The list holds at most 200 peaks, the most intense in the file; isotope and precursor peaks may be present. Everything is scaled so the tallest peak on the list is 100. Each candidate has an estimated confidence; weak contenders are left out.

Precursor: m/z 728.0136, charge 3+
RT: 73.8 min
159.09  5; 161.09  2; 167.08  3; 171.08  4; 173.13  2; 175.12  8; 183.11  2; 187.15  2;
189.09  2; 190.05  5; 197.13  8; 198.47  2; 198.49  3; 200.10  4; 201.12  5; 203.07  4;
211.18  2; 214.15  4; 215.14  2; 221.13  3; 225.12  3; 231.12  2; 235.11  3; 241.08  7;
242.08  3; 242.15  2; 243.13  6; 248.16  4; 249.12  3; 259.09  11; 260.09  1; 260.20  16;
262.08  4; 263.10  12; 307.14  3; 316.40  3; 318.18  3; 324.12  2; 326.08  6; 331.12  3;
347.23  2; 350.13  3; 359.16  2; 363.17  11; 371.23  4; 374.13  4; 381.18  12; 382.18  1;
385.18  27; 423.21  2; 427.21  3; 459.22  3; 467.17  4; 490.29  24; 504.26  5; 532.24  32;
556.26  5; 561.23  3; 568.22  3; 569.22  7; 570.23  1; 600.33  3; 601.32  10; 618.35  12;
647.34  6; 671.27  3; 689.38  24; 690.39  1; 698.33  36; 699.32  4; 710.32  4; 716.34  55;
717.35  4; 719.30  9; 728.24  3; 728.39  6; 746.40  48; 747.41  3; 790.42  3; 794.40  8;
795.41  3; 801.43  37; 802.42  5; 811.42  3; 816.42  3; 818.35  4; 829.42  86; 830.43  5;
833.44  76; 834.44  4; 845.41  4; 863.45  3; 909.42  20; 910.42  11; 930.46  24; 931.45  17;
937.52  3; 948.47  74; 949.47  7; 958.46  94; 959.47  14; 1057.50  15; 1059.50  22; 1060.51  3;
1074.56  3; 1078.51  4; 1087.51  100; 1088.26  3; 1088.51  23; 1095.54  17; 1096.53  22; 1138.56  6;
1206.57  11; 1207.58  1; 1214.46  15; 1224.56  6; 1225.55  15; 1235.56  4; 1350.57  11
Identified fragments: internal SL-CO = 173.13, internal SL-H2O = 183.11, internal AQ = 200.10, internal SL = 201.12, internal DS = 203.07, internal LE-CO = 215.14, internal LE-H2O = 225.12, internal FD-CO = 235.11, internal EE-H2O = 241.08, internal LE = 243.13, internal EE = 259.09, y2+ = 260.20, internal FD = 263.10, internal DSGA = 331.12, internal FDS = 350.13, internal QTE = 359.16, y3-H2O+ = 371.23, b3+ = 385.18, y4+ = 490.29, y5-H2O+ = 600.33, y5-NH3+ = 601.32, y5+ = 618.35, y6+ = 689.38, b6-H2O+ = 698.33, b6+ = 716.34, b6+ isotope = 717.35, y7+ = 746.40, y7+ isotope = 747.41, a7+ = 801.43, a7+ isotope = 802.42, b7-H2O+ = 811.42, b7+ = 829.42, b7+ isotope = 830.43, y8+ = 833.44, y8+ isotope = 834.44, y9-H2O+ = 930.46, y9+ = 948.47, y9+ isotope = 949.47, b8+ = 958.46, b8+ isotope = 959.47, y10-NH3+ = 1078.51, b9+ = 1087.51, b9+ isotope = 1088.51, y10+ = 1095.54, y11-H2O+ = 1206.57, y11-H2O+ isotope = 1207.58, y11+ = 1224.56
Sequence: [+42.0106]-ADRFPSLEEFDSGAQTEIK
P(correct): 99%
Competing matches: n/a
Molecular formula: C95H144N24O35 | Calculated mass: 2181.0226 Da | Mass error: -1.7 ppm | Backbone bonds with an ion: 12 of 18 | Protein's organism: Sordaria macrospora

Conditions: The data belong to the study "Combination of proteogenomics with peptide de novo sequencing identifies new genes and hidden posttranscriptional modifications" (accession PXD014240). Organism: Sordaria macrospora. Conditions of this sample: strain: R19027 (wild type); genotype: wild type; genome: PRJNA391581; material: mycelium; time: 7 days; medium: BMM liquid medium; method: trypsin digestion, pH 8. Peptides were generated by digestion with trypsin.